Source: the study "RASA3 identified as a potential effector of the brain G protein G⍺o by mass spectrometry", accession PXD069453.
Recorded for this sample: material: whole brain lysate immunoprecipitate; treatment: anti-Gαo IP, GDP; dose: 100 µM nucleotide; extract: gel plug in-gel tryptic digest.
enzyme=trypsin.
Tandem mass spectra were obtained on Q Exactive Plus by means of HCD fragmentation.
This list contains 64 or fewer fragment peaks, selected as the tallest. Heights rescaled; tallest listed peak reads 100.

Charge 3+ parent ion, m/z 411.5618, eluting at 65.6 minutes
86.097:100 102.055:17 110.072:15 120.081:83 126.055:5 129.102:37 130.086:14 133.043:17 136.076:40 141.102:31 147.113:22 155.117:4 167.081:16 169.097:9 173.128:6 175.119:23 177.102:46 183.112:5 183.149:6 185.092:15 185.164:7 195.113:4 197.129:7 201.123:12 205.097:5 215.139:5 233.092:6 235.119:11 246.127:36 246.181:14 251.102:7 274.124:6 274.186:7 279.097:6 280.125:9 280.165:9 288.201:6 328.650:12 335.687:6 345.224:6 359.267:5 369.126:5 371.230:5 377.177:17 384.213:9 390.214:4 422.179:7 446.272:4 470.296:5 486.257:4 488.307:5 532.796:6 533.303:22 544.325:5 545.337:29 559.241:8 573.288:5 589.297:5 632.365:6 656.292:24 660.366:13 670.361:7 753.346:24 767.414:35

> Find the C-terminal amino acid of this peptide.
Arginine (R)

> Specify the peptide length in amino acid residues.
Residue count: 12.

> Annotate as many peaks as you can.
immonium L/I 86.097, immonium H 110.072, a2 141.102, b2 169.097, y1 175.119, y2 288.201, y6²⁺ 335.687, y7²⁺ 384.213, y4 446.272, y10²⁺ 532.796, y5 533.303, y6 670.361, y7 767.414

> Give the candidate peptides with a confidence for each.
APPSLPHSASLR [99%]

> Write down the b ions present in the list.
b2.

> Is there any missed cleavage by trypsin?
It has none.

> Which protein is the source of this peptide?
RAS protein activator like 2 (Rasal2, E9PW37), residues 1031 to 1042.